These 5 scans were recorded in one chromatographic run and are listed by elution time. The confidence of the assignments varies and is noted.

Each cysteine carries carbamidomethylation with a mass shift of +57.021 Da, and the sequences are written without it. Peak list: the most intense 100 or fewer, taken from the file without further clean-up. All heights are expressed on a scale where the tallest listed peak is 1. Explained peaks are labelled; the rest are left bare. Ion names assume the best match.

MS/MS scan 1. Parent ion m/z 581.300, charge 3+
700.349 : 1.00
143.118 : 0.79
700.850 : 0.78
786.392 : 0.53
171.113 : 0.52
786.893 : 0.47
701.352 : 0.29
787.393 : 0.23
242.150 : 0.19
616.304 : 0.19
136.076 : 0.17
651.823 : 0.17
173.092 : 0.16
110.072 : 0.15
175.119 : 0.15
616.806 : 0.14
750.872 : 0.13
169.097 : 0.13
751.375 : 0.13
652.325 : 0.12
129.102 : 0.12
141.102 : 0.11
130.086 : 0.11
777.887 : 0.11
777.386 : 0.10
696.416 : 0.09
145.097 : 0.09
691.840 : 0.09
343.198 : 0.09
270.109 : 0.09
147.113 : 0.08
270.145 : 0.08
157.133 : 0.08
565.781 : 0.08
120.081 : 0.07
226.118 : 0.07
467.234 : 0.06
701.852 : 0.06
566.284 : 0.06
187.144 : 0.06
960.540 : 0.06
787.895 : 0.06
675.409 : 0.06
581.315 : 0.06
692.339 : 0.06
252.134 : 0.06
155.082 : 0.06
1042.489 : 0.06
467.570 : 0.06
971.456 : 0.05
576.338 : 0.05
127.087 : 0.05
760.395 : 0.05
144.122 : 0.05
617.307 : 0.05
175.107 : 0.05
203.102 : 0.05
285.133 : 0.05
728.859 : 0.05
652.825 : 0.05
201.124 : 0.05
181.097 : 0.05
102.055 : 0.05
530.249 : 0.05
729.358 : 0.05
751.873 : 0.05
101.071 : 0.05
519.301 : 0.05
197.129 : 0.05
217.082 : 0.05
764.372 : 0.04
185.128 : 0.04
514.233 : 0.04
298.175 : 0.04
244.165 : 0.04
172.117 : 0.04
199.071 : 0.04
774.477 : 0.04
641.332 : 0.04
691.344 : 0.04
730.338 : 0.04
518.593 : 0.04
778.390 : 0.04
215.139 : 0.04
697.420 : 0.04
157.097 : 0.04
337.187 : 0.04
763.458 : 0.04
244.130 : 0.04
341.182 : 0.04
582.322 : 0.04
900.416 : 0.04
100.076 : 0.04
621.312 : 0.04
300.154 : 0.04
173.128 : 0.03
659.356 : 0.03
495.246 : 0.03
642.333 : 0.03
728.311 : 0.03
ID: no peptide assigned
Neutral mass: 1740.878 Da

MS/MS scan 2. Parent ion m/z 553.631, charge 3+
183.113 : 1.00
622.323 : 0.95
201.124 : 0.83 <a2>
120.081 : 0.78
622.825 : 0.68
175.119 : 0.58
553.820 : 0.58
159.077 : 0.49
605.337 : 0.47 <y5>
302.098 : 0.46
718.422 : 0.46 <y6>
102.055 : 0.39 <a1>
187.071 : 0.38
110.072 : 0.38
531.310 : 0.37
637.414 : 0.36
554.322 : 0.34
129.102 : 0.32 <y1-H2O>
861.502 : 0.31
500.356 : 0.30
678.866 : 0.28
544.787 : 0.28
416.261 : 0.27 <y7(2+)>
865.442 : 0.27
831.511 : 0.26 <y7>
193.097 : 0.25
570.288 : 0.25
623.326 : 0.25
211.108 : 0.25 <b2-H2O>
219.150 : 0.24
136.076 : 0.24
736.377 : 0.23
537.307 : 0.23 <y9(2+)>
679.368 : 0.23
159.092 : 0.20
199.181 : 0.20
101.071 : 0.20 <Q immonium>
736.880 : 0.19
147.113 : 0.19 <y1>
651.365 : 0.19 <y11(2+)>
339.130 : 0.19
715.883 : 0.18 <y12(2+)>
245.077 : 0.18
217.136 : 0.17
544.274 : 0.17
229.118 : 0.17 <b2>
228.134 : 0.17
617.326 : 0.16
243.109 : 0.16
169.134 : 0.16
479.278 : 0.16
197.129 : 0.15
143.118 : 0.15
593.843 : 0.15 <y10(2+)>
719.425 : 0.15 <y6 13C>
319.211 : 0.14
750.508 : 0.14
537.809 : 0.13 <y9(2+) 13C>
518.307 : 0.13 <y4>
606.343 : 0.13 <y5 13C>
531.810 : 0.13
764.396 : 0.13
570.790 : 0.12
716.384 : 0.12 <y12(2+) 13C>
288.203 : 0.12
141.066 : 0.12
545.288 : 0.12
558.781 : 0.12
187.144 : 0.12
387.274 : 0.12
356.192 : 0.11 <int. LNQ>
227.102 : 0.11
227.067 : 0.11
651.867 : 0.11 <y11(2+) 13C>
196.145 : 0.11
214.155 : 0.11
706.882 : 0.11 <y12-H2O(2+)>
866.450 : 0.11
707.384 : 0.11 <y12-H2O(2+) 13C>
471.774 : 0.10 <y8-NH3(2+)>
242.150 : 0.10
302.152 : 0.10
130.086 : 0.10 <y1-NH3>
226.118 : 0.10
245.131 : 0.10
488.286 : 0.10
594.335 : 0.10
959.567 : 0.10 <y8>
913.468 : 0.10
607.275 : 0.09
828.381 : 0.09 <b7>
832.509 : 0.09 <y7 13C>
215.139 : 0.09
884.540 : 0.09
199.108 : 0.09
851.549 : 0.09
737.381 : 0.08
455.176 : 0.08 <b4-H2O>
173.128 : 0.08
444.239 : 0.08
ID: EVEDLNQLLSSQRK
P(correct): 99%
Next best: -
Molecular formula: C69H119N21O26; Backbone bonds with an ion: 10 of 13; Neutral mass: 1657.871 Da

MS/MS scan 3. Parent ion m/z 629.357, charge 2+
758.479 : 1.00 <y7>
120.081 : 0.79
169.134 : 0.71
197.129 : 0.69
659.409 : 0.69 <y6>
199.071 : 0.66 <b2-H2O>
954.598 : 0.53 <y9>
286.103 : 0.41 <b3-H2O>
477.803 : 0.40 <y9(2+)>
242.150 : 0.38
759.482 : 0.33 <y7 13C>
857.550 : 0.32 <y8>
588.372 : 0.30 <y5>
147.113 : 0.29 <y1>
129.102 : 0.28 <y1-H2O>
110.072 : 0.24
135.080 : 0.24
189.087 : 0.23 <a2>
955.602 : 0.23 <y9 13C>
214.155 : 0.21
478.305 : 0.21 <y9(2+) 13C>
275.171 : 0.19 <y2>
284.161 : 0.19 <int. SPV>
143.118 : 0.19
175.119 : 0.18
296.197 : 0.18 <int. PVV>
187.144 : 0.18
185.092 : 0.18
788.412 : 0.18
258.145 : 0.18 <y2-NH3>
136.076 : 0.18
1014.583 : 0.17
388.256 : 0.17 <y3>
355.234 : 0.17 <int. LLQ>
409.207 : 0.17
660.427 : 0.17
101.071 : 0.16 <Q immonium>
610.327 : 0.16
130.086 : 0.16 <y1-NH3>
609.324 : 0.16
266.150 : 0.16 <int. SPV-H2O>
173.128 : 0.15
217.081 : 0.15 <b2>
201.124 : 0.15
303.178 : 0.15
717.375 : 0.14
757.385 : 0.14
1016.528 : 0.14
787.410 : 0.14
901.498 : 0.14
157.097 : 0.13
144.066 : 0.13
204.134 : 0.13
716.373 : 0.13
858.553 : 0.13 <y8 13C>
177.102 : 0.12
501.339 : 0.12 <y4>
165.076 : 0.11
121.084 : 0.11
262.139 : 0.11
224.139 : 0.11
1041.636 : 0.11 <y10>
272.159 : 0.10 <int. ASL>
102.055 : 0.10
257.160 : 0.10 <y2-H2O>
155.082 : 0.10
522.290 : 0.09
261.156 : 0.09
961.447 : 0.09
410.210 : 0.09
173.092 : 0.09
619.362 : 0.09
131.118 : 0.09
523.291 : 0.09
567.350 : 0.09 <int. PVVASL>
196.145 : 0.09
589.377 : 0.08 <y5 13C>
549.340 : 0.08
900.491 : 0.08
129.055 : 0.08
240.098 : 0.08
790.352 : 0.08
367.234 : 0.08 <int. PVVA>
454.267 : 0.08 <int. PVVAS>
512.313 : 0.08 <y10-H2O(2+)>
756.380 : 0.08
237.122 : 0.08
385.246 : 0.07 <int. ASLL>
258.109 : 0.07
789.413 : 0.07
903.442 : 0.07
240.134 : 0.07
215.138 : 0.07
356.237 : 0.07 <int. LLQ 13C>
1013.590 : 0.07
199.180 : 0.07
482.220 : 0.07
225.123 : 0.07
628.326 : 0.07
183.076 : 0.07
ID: DTSPVVASLLQK
P(correct): 99%
Next best: -
Molecular formula: C55H96N14O19; Backbone bonds with an ion: 10 of 11; Neutral mass: 1256.699 Da

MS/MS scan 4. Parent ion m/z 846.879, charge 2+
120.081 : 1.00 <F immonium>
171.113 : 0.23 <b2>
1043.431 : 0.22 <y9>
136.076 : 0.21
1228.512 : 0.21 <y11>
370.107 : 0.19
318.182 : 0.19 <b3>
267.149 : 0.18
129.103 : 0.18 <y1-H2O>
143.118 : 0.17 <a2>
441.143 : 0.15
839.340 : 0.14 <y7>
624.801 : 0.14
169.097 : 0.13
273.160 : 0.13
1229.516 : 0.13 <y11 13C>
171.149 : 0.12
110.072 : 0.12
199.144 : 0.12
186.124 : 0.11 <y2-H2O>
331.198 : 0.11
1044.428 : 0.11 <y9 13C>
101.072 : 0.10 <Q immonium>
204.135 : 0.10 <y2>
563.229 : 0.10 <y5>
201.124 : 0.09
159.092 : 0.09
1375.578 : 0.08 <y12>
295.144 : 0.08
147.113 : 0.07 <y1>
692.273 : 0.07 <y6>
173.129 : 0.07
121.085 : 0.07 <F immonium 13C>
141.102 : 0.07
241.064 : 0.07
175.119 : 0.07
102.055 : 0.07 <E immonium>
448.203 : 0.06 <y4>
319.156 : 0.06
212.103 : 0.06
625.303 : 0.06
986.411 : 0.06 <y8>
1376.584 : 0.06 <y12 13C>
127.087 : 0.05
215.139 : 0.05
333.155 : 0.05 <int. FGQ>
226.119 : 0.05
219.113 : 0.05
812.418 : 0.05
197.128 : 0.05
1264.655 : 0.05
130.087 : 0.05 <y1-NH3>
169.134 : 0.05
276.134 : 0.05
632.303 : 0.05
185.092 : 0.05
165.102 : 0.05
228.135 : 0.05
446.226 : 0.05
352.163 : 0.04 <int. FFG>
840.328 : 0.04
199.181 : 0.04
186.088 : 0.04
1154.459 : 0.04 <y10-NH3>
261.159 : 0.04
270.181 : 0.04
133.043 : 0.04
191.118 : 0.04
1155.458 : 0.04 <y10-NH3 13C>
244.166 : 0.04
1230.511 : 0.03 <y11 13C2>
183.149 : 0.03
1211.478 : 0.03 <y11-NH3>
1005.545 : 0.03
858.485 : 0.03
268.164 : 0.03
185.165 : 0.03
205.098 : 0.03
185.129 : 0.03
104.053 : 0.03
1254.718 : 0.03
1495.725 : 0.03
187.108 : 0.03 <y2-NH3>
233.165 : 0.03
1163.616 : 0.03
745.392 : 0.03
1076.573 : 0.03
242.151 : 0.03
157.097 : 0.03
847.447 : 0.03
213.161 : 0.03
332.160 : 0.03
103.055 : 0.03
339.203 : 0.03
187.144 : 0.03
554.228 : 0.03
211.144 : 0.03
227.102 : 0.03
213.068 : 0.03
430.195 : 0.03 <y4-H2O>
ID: VAFFGQGFFEDEDGK
P(correct): 99%
Next best: -
Molecular formula: C79H105N17O25; Backbone bonds with an ion: 11 of 14; Neutral mass: 1691.743 Da

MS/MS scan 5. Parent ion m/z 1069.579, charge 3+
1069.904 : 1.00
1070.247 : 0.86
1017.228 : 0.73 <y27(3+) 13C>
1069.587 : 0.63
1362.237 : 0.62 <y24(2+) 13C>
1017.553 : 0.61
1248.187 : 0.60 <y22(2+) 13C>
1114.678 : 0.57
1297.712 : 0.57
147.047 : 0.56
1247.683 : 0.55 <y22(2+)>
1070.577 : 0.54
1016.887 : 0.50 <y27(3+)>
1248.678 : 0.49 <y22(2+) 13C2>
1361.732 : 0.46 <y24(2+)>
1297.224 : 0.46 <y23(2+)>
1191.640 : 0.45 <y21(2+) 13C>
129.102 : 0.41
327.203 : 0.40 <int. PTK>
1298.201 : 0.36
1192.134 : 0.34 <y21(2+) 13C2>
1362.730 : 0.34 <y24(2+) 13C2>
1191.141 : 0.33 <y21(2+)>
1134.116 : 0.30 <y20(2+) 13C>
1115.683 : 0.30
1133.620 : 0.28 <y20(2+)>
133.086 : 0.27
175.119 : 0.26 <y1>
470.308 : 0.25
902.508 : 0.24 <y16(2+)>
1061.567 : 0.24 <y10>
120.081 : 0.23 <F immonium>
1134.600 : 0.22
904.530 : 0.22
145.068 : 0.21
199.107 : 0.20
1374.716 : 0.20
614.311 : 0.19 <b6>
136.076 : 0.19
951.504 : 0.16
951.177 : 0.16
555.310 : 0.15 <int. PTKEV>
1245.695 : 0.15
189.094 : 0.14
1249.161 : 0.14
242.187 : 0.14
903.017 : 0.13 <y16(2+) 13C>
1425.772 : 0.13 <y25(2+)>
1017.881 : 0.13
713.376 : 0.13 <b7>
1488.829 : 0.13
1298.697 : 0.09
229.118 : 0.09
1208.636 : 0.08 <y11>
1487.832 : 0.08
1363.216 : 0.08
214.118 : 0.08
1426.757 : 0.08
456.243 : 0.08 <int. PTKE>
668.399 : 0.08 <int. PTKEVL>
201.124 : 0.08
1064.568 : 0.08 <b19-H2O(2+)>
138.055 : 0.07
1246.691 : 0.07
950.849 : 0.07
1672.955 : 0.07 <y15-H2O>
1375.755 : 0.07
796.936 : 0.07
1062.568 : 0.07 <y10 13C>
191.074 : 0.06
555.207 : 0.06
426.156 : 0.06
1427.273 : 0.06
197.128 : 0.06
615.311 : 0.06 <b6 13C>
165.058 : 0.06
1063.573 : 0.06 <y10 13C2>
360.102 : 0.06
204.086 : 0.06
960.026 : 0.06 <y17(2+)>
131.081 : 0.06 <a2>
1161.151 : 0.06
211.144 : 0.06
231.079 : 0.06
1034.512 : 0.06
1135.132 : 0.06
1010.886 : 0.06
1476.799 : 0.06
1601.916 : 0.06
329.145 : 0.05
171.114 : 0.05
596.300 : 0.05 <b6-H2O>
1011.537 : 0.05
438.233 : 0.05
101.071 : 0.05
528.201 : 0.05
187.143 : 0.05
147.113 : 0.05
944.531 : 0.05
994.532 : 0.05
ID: SAPTKEVLDSFLDLVRNIFPSNLVSAAFR
P(correct): 90%
Next best: -
Molecular formula: C146H232N38O43; Backbone bonds with an ion: 12 of 28; Neutral mass: 3205.715 Da

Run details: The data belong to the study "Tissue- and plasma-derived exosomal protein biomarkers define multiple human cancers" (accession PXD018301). The study covers Homo sapiens and Mus musculus. Recorded for this sample: strain: 4T1 (breast cancer cell line); material: exosomes from cell culture supernatant; extract: sequential ultracentrifugation, tryptic digest. For digestion, trypsin was used. MS/MS fragmentation: HCD.